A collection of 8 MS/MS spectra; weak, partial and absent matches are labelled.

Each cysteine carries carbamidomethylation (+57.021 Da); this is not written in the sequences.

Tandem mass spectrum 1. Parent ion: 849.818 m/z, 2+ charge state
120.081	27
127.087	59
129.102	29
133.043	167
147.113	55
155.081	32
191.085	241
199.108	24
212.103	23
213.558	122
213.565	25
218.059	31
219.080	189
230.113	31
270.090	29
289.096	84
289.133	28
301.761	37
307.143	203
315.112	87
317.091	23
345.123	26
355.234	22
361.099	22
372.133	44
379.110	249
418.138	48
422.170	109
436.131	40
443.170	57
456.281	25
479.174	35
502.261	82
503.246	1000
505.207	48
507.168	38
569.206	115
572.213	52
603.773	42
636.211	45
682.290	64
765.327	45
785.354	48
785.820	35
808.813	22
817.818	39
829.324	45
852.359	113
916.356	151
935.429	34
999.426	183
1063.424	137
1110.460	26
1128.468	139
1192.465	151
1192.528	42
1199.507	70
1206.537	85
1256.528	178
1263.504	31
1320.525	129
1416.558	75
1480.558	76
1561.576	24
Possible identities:
#1 M[Oxidation]ACGAEFSM[Dioxidation]IMDCK | about even
#2 M[Oxidation]ACGAEFSMIM[Dioxidation]DCK | about even
Peak identities (top candidate):
120.081	27 <imm F>
127.087	59 <?>
129.102	29 <y1-H2O>
133.043	167 <imm C(cam)>
147.113	55 <y1>
155.081	32 <b2-CH4SO>
191.085	241 <a2>
199.108	24 <?>
212.103	23 <?>
213.558	122 <?>
213.565	25 <?>
218.059	31 <?>
219.080	189 <b2>
230.113	31 <?>
270.090	29 <?>
289.096	84 <int. ACG>
289.133	28 <y2-H2O>
301.761	37 <?>
307.143	203 <y2>
315.112	87 <b3-CH4SO>
317.091	23 <?>
345.123	26 <?>
355.234	22 <?>
361.099	22 <b3-H2O>
372.133	44 <b4-CH4SO>
379.110	249 <b3>
418.138	48 <int. CGAE>
422.170	109 <y3>
436.131	40 <b4>
443.170	57 <b5-CH4SO>
456.281	25 <?>
479.174	35 <a5>
502.261	82 <?>
503.246	1000 <?>
505.207	48 <?>
507.168	38 <b5>
569.206	115 <?>
572.213	52 <b6-CH4SO>
603.773	42 <?>
636.211	45 <b6>
682.290	64 <?>
765.327	45 <?>
785.354	48 <?>
785.820	35 <?>
808.813	22 <?>
817.818	39 <prec-CH4SO 2+>
829.324	45 <y6>
852.359	113 <?>
916.356	151 <y7>
935.429	34 <?>
999.426	183 <?>
1063.424	137 <y8>
1110.460	26 <?>
1128.468	139 <?>
1192.465	151 <y9>
1192.528	42 <?>
1199.507	70 <?>
1206.537	85 <?>
1256.528	178 <?>
1263.504	31 <y10>
1320.525	129 <y11>
1416.558	75 <?>
1480.558	76 <y12>
1561.576	24 <?>

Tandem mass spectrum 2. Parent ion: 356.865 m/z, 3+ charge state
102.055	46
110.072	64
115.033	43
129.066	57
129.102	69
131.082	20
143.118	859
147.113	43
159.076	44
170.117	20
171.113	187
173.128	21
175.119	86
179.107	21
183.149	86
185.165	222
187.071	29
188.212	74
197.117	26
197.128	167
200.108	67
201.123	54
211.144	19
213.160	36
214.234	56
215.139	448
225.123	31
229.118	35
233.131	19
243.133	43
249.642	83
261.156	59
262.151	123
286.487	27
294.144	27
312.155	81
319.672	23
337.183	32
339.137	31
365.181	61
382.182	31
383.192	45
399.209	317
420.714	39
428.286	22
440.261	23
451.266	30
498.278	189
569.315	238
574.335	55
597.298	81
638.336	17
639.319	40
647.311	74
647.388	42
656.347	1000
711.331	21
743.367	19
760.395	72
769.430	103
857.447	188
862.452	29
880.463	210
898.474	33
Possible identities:
#1 AVEISAVHSR | almost certain
PTMs: none
Residues whose order the peaks leave open: A1-V2
Peak identities:
102.055	46 <imm E>
110.072	64 <imm H>
115.033	43 <?>
129.066	57 <?>
129.102	69 <?>
131.082	20 <int. SA-CO>
143.118	859 <a2>
147.113	43 <?>
159.076	44 <int. SA>
170.117	20 <?>
171.113	187 <b2>
173.128	21 <int. IS-CO>
175.119	86 <y1>
179.107	21 <?>
183.149	86 <?>
185.165	222 <?>
187.071	29 <?>
188.212	74 <?>
197.117	26 <?>
197.128	167 <?>
200.108	67 <y3 2+>
201.123	54 <int. IS>
211.144	19 <?>
213.160	36 <?>
214.234	56 <?>
215.139	448 <int. EI-CO>
225.123	31 <int. EI-H2O>
229.118	35 <int. VE>
233.131	19 <?>
243.133	43 <int. EI>
249.642	83 <y4 2+>
261.156	59 <?>
262.151	123 <y2>
286.487	27 <?>
294.144	27 <?>
312.155	81 <?>
319.672	23 <y6-H2O 2+>
337.183	32 <?>
339.137	31 <?>
365.181	61 <?>
382.182	31 <y3-NH3>
383.192	45 <?>
399.209	317 <y3>
420.714	39 <?>
428.286	22 <?>
440.261	23 <?>
451.266	30 <?>
498.278	189 <y4>
569.315	238 <y5>
574.335	55 <?>
597.298	81 <?>
638.336	17 <y6-H2O>
639.319	40 <y6-NH3>
647.311	74 <?>
647.388	42 <?>
656.347	1000 <y6>
711.331	21 <?>
743.367	19 <?>
760.395	72 <?>
769.430	103 <y7>
857.447	188 <?>
862.452	29 <?>
880.463	210 <y8-H2O>
898.474	33 <y8>

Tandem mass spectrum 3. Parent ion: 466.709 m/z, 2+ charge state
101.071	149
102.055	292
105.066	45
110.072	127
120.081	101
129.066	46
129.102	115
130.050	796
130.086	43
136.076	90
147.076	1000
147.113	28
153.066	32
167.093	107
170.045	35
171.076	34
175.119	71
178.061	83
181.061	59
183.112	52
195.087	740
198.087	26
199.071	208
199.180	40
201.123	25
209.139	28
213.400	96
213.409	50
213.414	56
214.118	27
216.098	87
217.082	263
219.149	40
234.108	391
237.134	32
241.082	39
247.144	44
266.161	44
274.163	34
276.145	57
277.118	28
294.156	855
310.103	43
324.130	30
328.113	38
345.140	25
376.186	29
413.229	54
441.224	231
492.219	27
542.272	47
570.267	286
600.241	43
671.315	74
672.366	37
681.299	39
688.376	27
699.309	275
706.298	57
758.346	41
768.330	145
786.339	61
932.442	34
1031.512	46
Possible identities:
#1 GHVFEESQ | almost certain
PTMs: none
Residues whose order the peaks leave open: G1-H2
Peak identities:
101.071	149 <imm Q>
102.055	292 <imm E>
105.066	45 <?>
110.072	127 <imm H>
120.081	101 <imm F>
129.066	46 <y1-H2O>
129.102	115 <?>
130.050	796 <y1-NH3>
130.086	43 <?>
136.076	90 <?>
147.076	1000 <y1>
147.113	28 <?>
153.066	32 <?>
167.093	107 <a2>
170.045	35 <?>
171.076	34 <?>
175.119	71 <?>
178.061	83 <?>
181.061	59 <?>
183.112	52 <?>
195.087	740 <b2>
198.087	26 <?>
199.071	208 <?>
199.180	40 <?>
201.123	25 <?>
209.139	28 <int. HV-CO>
213.400	96 <?>
213.409	50 <?>
213.414	56 <?>
214.118	27 <?>
216.098	87 <y2-H2O>
217.082	263 <y2-NH3>
219.149	40 <int. VF-CO>
234.108	391 <y2>
237.134	32 <int. HV>
241.082	39 <?>
247.144	44 <int. VF>
266.161	44 <a3>
274.163	34 <?>
276.145	57 <b3-H2O>
277.118	28 <int. FE>
294.156	855 <b3>
310.103	43 <?>
324.130	30 <?>
328.113	38 <?>
345.140	25 <y3-H2O>
376.186	29 <int. VFE>
413.229	54 <a4>
441.224	231 <b4>
492.219	27 <?>
542.272	47 <a5>
570.267	286 <b5>
600.241	43 <?>
671.315	74 <a6>
672.366	37 <?>
681.299	39 <b6-H2O>
688.376	27 <?>
699.309	275 <b6>
706.298	57 <?>
758.346	41 <a7>
768.330	145 <b7-H2O>
786.339	61 <b7>
932.442	34 <?>
1031.512	46 <?>

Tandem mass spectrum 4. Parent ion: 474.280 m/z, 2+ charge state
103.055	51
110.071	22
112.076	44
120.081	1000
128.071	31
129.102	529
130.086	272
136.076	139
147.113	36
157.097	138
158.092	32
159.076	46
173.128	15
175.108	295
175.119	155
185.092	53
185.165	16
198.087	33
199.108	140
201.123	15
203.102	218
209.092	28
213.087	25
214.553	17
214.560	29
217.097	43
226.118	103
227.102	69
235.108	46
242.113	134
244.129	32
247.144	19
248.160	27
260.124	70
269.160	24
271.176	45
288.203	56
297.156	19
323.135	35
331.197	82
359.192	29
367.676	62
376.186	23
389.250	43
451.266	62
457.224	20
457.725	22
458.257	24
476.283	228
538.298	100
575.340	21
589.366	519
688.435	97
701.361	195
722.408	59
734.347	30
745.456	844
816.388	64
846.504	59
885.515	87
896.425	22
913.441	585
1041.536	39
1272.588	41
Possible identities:
#1 TTGVLSTLR | almost certain
PTMs: none
Residues whose order the peaks leave open: none
Peak identities:
103.055	51 <?>
110.071	22 <?>
112.076	44 <?>
120.081	1000 <?>
128.071	31 <?>
129.102	529 <?>
130.086	272 <?>
136.076	139 <?>
147.113	36 <?>
157.097	138 <?>
158.092	32 <y1-NH3>
159.076	46 <?>
173.128	15 <?>
175.108	295 <a2>
175.119	155 <y1>
185.092	53 <b2-H2O>
185.165	16 <?>
198.087	33 <?>
199.108	140 <?>
201.123	15 <?>
203.102	218 <b2>
209.092	28 <?>
213.087	25 <?>
214.553	17 <?>
214.560	29 <?>
217.097	43 <?>
226.118	103 <?>
227.102	69 <?>
235.108	46 <?>
242.113	134 <b3-H2O>
244.129	32 <?>
247.144	19 <?>
248.160	27 <?>
260.124	70 <b3>
269.160	24 <?>
271.176	45 <y2-NH3>
288.203	56 <y2>
297.156	19 <?>
323.135	35 <?>
331.197	82 <a4>
359.192	29 <b4>
367.676	62 <?>
376.186	23 <?>
389.250	43 <y3>
451.266	62 <?>
457.224	20 <?>
457.725	22 <?>
458.257	24 <?>
476.283	228 <y4>
538.298	100 <?>
575.340	21 <?>
589.366	519 <y5>
688.435	97 <y6>
701.361	195 <?>
722.408	59 <?>
734.347	30 <?>
745.456	844 <y7>
816.388	64 <?>
846.504	59 <y8>
885.515	87 <?>
896.425	22 <?>
913.441	585 <?>
1041.536	39 <?>
1272.588	41 <?>

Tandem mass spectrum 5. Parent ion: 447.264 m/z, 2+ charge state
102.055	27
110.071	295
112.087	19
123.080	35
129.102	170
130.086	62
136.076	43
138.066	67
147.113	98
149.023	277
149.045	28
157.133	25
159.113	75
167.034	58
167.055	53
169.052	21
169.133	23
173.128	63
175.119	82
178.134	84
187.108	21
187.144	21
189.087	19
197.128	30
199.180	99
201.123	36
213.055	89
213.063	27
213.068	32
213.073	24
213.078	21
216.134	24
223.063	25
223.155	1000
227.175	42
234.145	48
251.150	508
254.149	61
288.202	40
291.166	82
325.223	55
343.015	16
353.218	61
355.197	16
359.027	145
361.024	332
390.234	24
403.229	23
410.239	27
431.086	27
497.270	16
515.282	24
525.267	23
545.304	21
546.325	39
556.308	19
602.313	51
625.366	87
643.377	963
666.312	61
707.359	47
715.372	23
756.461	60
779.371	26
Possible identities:
#1 HIPVGVGSK | almost certain
PTMs: none
Residues whose order the peaks leave open: V4-G5
Peak identities:
102.055	27 <?>
110.071	295 <imm H>
112.087	19 <?>
123.080	35 <?>
129.102	170 <y1-H2O>
130.086	62 <y1-NH3>
136.076	43 <?>
138.066	67 <?>
147.113	98 <y1>
149.023	277 <?>
149.045	28 <?>
157.133	25 <?>
159.113	75 <?>
167.034	58 <?>
167.055	53 <?>
169.052	21 <?>
169.133	23 <int. PV-CO>
173.128	63 <?>
175.119	82 <?>
178.134	84 <?>
187.108	21 <y4-NH3 2+>
187.144	21 <?>
189.087	19 <?>
197.128	30 <int. PV>
199.180	99 <?>
201.123	36 <?>
213.055	89 <?>
213.063	27 <?>
213.068	32 <?>
213.073	24 <?>
213.078	21 <?>
216.134	24 <y2-H2O>
223.063	25 <?>
223.155	1000 <a2>
227.175	42 <?>
234.145	48 <y2>
251.150	508 <b2>
254.149	61 <int. PVG>
288.202	40 <?>
291.166	82 <y3>
325.223	55 <?>
343.015	16 <?>
353.218	61 <int. PVGV>
355.197	16 <?>
359.027	145 <?>
361.024	332 <?>
390.234	24 <y4>
403.229	23 <?>
410.239	27 <int. PVGVG>
431.086	27 <?>
497.270	16 <int. PVGVGS>
515.282	24 <?>
525.267	23 <?>
545.304	21 <?>
546.325	39 <y6>
556.308	19 <?>
602.313	51 <?>
625.366	87 <y7-H2O>
643.377	963 <y7>
666.312	61 <?>
707.359	47 <?>
715.372	23 <?>
756.461	60 <y8>
779.371	26 <?>

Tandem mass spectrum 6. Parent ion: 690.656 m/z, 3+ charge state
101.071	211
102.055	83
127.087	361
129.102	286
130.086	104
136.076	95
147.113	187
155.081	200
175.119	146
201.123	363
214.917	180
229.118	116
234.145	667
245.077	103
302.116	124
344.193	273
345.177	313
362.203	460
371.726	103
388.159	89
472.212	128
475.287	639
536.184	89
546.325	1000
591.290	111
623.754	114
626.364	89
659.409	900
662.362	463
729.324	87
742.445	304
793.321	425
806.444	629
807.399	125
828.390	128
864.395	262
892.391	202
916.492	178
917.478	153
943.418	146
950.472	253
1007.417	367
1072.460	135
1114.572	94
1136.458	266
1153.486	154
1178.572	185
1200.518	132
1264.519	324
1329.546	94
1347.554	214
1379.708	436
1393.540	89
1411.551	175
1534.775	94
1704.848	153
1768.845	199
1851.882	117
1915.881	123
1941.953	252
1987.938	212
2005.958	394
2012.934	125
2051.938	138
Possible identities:
#1 GPMSM[Dioxidation]KEVDEQM[Oxidation]LAIQSK | about even
#2 GPM[Dioxidation]SMKEVDEQM[Oxidation]LAIQSK | less likely
Peak identities (top candidate):
101.071	211 <imm Q>
102.055	83 <imm E>
127.087	361 <a2>
129.102	286 <y1-H2O>
130.086	104 <y1-NH3>
136.076	95 <?>
147.113	187 <y1>
155.081	200 <b2>
175.119	146 <?>
201.123	363 <int. EV-CO>
214.917	180 <?>
229.118	116 <int. EV>
234.145	667 <y2>
245.077	103 <int. DE>
302.116	124 <?>
344.193	273 <y3-H2O>
345.177	313 <y3-NH3>
362.203	460 <y3>
371.726	103 <?>
388.159	89 <b7-H2O 2+>
472.212	128 <?>
475.287	639 <y4>
536.184	89 <b5>
546.325	1000 <y5>
591.290	111 <?>
623.754	114 <b11-H2O 2+>
626.364	89 <?>
659.409	900 <y6>
662.362	463 <?>
729.324	87 <?>
742.445	304 <y7-CH4SO>
793.321	425 <b7>
806.444	629 <y7>
807.399	125 <?>
828.390	128 <?>
864.395	262 <a8>
892.391	202 <b8>
916.492	178 <y8-H2O>
917.478	153 <y8-NH3>
943.418	146 <?>
950.472	253 <?>
1007.417	367 <b9>
1072.460	135 <?>
1114.572	94 <y10-CH4SO>
1136.458	266 <b10>
1153.486	154 <?>
1178.572	185 <y10>
1200.518	132 <?>
1264.519	324 <b11>
1329.546	94 <?>
1347.554	214 <b12-CH4SO>
1379.708	436 <?>
1393.540	89 <b12-H2O>
1411.551	175 <b12>
1534.775	94 <y13>
1704.848	153 <?>
1768.845	199 <?>
1851.882	117 <y16-CH4SO>
1915.881	123 <y16>
1941.953	252 <?>
1987.938	212 <?>
2005.958	394 <?>
2012.934	125 <y17>
2051.938	138 <?>

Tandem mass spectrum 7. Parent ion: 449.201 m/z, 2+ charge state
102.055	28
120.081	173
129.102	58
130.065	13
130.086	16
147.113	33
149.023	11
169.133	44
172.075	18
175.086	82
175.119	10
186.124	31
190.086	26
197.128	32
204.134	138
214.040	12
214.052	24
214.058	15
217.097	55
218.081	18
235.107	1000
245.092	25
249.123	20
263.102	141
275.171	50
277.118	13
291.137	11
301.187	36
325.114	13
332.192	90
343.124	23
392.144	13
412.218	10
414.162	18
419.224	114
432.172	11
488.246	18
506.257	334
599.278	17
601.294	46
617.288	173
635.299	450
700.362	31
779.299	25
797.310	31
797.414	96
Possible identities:
#1 DFESSGAGK | almost certain
PTMs: none
Residues whose order the peaks leave open: D1-F2
Peak identities:
102.055	28 <imm E>
120.081	173 <imm F>
129.102	58 <y1-H2O>
130.065	13 <?>
130.086	16 <y1-NH3>
147.113	33 <y1>
149.023	11 <?>
169.133	44 <?>
172.075	18 <?>
175.086	82 <?>
175.119	10 <?>
186.124	31 <y2-H2O>
190.086	26 <?>
197.128	32 <?>
204.134	138 <y2>
214.040	12 <?>
214.052	24 <?>
214.058	15 <?>
217.097	55 <?>
218.081	18 <?>
235.107	1000 <a2>
245.092	25 <b2-H2O>
249.123	20 <int. FE-CO>
263.102	141 <b2>
275.171	50 <y3>
277.118	13 <int. FE>
291.137	11 <?>
301.187	36 <?>
325.114	13 <?>
332.192	90 <y4>
343.124	23 <?>
392.144	13 <b3>
412.218	10 <?>
414.162	18 <?>
419.224	114 <y5>
432.172	11 <?>
488.246	18 <y6-H2O>
506.257	334 <y6>
599.278	17 <?>
601.294	46 <?>
617.288	173 <y7-H2O>
635.299	450 <y7>
700.362	31 <?>
779.299	25 <?>
797.310	31 <?>
797.414	96 <?>

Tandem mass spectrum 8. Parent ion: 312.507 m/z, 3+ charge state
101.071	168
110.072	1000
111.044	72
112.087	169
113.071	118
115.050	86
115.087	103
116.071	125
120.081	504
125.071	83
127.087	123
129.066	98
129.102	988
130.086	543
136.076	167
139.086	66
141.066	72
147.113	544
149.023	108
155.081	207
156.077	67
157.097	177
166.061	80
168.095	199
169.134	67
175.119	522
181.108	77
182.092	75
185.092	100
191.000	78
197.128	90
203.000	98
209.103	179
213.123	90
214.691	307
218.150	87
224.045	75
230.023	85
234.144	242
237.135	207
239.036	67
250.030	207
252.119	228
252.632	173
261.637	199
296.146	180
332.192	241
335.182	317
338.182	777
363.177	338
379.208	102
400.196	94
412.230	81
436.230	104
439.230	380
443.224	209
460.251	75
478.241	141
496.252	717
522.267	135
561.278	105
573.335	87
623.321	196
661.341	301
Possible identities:
#1 [Delta:H(2)C(2)]-AGAHLQGGAK | more likely than not
Peak identities:
101.071	168 <imm Q>
110.072	1000 <imm H>
111.044	72 <?>
112.087	169 <?>
113.071	118 <?>
115.050	86 <?>
115.087	103 <?>
116.071	125 <?>
120.081	504 <?>
125.071	83 <?>
127.087	123 <a2>
129.066	98 <?>
129.102	988 <y1-H2O>
130.086	543 <y1-NH3>
136.076	167 <?>
139.086	66 <?>
141.066	72 <?>
147.113	544 <y1>
149.023	108 <?>
155.081	207 <b2>
156.077	67 <?>
157.097	177 <?>
166.061	80 <?>
168.095	199 <?>
169.134	67 <?>
175.119	522 <?>
181.108	77 <?>
182.092	75 <b4 2+>
185.092	100 <?>
191.000	78 <?>
197.128	90 <?>
203.000	98 <?>
209.103	179 <?>
213.123	90 <?>
214.691	307 <?>
218.150	87 <y2>
224.045	75 <?>
230.023	85 <?>
234.144	242 <?>
237.135	207 <?>
239.036	67 <?>
250.030	207 <?>
252.119	228 <?>
252.632	173 <?>
261.637	199 <?>
296.146	180 <?>
332.192	241 <y4>
335.182	317 <a4>
338.182	777 <?>
363.177	338 <b4>
379.208	102 <int. HLQ>
400.196	94 <?>
412.230	81 <?>
436.230	104 <int. HLQG>
439.230	380 <?>
443.224	209 <y5-NH3>
460.251	75 <y5>
478.241	141 <?>
496.252	717 <?>
522.267	135 <?>
561.278	105 <?>
573.335	87 <y6>
623.321	196 <?>
661.341	301 <b7>

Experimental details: Sample species: Homo sapiens. The digest was prepared with trypsin. Measurements were performed with Q Exactive HF as the instrument. Processing: isotope clusters collapsed and converted to charge 1; other peaks left as measured.